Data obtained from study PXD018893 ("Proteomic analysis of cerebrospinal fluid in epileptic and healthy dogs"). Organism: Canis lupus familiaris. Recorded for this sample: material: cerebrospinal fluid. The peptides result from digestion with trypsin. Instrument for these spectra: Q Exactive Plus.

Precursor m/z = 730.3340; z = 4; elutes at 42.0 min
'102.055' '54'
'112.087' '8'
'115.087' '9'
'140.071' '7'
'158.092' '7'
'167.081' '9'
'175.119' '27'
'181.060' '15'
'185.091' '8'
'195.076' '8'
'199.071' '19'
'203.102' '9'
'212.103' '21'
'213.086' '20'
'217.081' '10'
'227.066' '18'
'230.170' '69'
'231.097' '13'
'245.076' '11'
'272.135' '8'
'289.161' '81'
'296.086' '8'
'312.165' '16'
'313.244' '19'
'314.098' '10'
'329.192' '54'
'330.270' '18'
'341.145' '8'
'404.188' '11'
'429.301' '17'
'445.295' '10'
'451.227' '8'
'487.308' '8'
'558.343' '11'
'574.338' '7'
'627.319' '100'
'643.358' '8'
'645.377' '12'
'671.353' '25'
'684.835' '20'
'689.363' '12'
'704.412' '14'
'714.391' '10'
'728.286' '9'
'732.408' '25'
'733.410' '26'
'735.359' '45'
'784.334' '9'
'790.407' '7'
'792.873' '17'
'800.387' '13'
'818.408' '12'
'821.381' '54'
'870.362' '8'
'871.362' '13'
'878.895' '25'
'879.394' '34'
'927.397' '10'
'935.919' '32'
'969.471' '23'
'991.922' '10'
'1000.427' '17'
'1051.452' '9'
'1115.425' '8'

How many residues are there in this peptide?
25 amino acid residues.

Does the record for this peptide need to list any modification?
Yes, this peptide has a TMT 6/10/11-plex tag on K4.

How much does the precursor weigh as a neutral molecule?
It is 2917.307 Da, since (m/z − 1.00728) × 4 gives that value.

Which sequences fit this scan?
EDSK[+229.1629]ETENDGDTDGARPQASQEPGR
Est. probability: 0.99

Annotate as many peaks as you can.
102.055 [a(1)+] | 112.087 [Imm-R-NH3] | 158.092 [y(1)-NH3+] | 175.119 [y(1)+] | 203.102 [internal ET-CO] | 213.086 [internal ET-H2O] | 217.081 [a(2)+] | 227.066 [b(2)-H2O+] | 230.170 [intact tag] | 231.097 [internal ET] | 245.076 [b(2)+] | 312.165 [y(3)-NH3+] | 314.098 [b(3)-H2O+] | 329.192 [y(3)+] | 445.295 [internal SK[+229.1629]] | 451.227 [b(6)-H2O++] | 487.308 [internal K[+229.1629]E] | 574.338 [internal SK[+229.1629]E] | 627.319 [y(12)++] | 671.353 [b(4)-H2O+] | 684.835 [y(13)++] | 689.363 [b(4)+] | 735.359 [y(14)++] | 792.873 [y(15)++] | 818.408 [b(5)+] | 821.381 [y(16)++] | 878.895 [y(17)++] | 879.394 [y(17)++ isotope] | 927.397 [y(18)-NH3++] | 935.919 [y(18)++] | 969.471 [y(9)+] | 991.922 [y(19)-NH3++] | 1000.427 [y(19)++]